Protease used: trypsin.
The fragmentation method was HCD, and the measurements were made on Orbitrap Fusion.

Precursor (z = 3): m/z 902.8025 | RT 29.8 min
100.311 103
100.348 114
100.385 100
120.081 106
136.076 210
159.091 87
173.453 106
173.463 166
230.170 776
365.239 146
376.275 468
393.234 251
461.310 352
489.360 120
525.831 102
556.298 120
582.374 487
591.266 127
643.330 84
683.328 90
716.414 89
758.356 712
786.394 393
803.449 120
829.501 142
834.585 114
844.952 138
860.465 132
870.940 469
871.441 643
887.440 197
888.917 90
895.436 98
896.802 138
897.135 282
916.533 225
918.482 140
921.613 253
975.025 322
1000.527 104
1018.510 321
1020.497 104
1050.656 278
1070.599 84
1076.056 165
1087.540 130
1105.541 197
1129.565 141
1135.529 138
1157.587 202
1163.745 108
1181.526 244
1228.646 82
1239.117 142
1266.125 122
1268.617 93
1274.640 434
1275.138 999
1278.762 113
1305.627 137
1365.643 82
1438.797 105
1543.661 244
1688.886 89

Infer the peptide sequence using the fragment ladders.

The precursor is at m/z 902.8025, its charge is 3+, and its neutral mass is 2705.386 Da.

Here is the y series, read from the C-terminus and starting from water plus a proton (19.018):
y1 376.275: +357.257 = K(+229.16)
y3 834.585: +458.310 = a gap that may be K(+229.16) + T (this step gives no order)
y4 921.613: +87.028 = S
y5 1050.656: +129.043 = E
y6 1163.745: +113.089 = L/I
y7 1278.762: +115.017 = D
y8 1438.797: +160.035 = C(+57.02)
y10 1688.886: +250.089 = a gap that may be S + Y (this step gives no order)
Whole peptide (MH+) minus the last y ion: 1017.51 = a gap, not read here

The b ladder begins at 1.007 (a proton) and is read from the N-terminus:
b1 393.234: +392.227 = Y with the terminal +229.16
b2 556.298: +163.064 = Y
b3 643.330: +87.032 = S
b4 758.356: +115.026 = D
b5 871.441: +113.085 = L/I
b6 1018.510: +147.069 = F
b7 1105.541: +87.031 = S
b? 1543.661: +438.120 = a gap, not read here

The complement of y 1438.797 lies 163.06 from b 1105.541: Y

The steps fix [TMT6plex]-YYSDLFSYC[Carbamidomethyl]DLES(458.310 Da)K[TMT6plex], where a mass stands for residues that they leave open. L = Leu or Ile.

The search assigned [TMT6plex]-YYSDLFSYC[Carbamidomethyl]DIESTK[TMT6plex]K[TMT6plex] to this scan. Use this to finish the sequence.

458.310 = TK[TMT6plex] (calculated 458.306)
Total: 2705.387 Da calculated, 2705.386 Da from the precursor.

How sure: confident
Annotation: 120.081 imm(F), 136.076 imm(Y), 230.170 cleaved tag, 365.239 a1, 376.275 y1, 393.234 b1, 461.310 y4 2+, 525.831 y5 2+, 556.298 b2, 582.374 y6 2+, 643.330 b3, 758.356 b4, 834.585 y3, 844.952 y10 2+, 871.441 b5, 896.802 prec-H2O 3+, 897.135 prec-NH3 3+, 918.482 y11 2+, 921.613 y4, 975.025 y12 2+, 1018.510 b6, 1050.656 y5, 1076.056 y14 2+, 1105.541 b7, 1157.587 y15 2+, 1163.745 y6, 1278.762 y7, 1438.797 y8, 1543.661 b10, 1688.886 y10